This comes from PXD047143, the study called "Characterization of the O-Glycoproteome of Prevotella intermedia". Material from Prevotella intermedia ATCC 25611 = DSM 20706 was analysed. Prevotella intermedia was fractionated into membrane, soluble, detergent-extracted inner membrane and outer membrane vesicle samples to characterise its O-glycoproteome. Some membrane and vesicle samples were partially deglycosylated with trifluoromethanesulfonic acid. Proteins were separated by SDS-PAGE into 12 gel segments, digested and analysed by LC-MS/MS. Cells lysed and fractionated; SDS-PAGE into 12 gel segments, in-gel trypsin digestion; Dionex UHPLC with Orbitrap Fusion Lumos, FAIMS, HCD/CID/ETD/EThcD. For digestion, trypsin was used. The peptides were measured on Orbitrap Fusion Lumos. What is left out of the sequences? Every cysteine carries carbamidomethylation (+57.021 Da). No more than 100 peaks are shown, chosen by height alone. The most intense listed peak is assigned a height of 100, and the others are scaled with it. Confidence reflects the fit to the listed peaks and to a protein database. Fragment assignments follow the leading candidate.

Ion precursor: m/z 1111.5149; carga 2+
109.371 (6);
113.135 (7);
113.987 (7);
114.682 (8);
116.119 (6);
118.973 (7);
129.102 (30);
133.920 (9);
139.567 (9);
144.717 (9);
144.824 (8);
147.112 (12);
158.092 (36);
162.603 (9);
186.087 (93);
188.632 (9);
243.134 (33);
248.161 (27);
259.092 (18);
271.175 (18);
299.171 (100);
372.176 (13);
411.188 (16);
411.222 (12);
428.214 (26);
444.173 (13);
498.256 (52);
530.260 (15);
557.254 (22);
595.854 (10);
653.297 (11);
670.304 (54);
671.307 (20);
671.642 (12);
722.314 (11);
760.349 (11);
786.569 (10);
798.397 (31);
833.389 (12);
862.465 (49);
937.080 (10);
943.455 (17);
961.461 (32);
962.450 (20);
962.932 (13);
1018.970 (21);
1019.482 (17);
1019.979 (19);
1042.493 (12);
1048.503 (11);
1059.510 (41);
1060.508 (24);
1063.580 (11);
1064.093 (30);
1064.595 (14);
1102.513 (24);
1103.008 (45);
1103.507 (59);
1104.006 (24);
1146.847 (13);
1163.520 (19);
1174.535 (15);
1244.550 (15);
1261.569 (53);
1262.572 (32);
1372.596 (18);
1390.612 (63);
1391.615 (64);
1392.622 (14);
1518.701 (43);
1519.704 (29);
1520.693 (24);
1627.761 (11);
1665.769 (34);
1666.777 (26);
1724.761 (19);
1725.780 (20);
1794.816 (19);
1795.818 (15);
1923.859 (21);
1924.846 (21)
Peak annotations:
- 147.112: y1 +K
- 248.161: y2 +T
- 411.222: y3 +Y
- 498.256: y4 +S
- 670.304: y6 +GD
- 798.397: y7 +K
- 1059.510: y9 +NF
- 530.260: y9++
- 1174.535: y10 +D
- 1261.569: y11 +S
- 1390.612: y12 +E
- 1518.701: y13 +K
- 1665.769: y14 +F
- 833.389: y14++
- 1794.816: y15 +E
- 1923.859: y16 +E
- 1018.970: y17++ +I
- 186.087: b2 +NA
- 299.171: b3 +I
- 428.214: b4 +E
- 557.254: b5 +E
- 961.461: b8 +FKE
- 1048.503: b9 +S
- 1163.520: b10 +D
- 1724.761: b15
- 129.102: y1-H2O
- 1042.493: y9-NH3
- 1244.550: y11-NH3
- 1372.596: y12-H2O
- 411.188: b4-NH3
- 943.455: b8-H2O
- 158.092: a2
- 271.175: a3
- 1102.513: precursor-H2O++
- 1103.008: precursor-NH3++
- 243.134: int IE
- 259.092: int EE
- 372.176: int IEE
- 671.307: y6 M+1
- 1060.508: y9 M+1
- 1103.507: precursor-NH3++ M+1
- 1104.006: precursor-NH3++ M+2
- 1262.572: y11 M+1
- 1391.615: y12 M+1
- 1392.622: y12 M+2
- 1519.704: y13 M+1
- 1666.777: y14 M+1
- 1795.818: y15 M+1
Matches:
1. NAIEEFKESDNFKGDSYTK: almost certain
Chemical formula: C97H144N24O36 | Explained intensity: 77% | Bonds covered: 15 of 18 | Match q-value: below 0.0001 | Protein's organism: Prevotella intermedia